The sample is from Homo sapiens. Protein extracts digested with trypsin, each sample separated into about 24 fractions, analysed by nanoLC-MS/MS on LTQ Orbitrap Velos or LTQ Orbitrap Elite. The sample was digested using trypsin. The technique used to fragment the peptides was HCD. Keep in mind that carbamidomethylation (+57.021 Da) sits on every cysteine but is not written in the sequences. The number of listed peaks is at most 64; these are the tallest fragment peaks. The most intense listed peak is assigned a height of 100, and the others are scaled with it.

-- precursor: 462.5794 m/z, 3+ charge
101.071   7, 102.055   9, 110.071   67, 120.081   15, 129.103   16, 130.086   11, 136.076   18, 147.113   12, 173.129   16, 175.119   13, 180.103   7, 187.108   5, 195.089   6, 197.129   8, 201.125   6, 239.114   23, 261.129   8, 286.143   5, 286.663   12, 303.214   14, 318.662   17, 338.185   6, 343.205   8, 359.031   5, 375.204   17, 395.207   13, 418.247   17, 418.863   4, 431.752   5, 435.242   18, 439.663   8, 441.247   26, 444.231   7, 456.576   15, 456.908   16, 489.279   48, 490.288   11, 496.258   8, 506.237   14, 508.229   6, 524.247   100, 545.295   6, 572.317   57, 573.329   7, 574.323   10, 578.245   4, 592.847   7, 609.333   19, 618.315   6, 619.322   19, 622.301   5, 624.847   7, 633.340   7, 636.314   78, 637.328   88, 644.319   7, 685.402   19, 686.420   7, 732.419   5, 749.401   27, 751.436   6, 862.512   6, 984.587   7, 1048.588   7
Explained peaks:
147.113,y1+ +K
303.214,y2+ +R
418.247,y3+ +D
489.279,y4+ +A
636.314,y5+ +M(+15.99)
318.662,y5++
749.401,y6+ +L
375.204,y6++
431.752,y7++ +L
496.258,y8++ +E
624.847,y11++ +TVG
239.114,b2+ +HT
338.185,b3+ +V
395.207,b4+ +G
524.247,b5+ +E
637.328,b6+ +L
129.103,y1-H2O+
130.086,y1-NH3+
572.317,y5-CH4SO+
618.315,y5-H2O+
286.663,y5-CH4SO++
685.402,y6-CH4SO+
343.205,y6-CH4SO++
506.237,b5-H2O+
619.322,b6-H2O+
609.333,a6+
441.247,precursor-CH4SO+++
456.576,precursor-H2O+++
456.908,precursor-NH3+++
173.129,int TV-CO
201.125,int TV
261.129,int LM(+15.99)
286.143,int VGE
102.055,E immonium
110.071,H immonium
Rank 1: HTVGELLM(+15.99)ADRK
Assignment confidence: 99%
Not ruled out: none close
Modified residues: oxidation on M8 | Monoisotopic mass: 1384.7133 Da | Precursor mass error: +2.2 ppm | Protein: Sodium-dependent multivitamin transporter (SLC5A6, Q9Y289)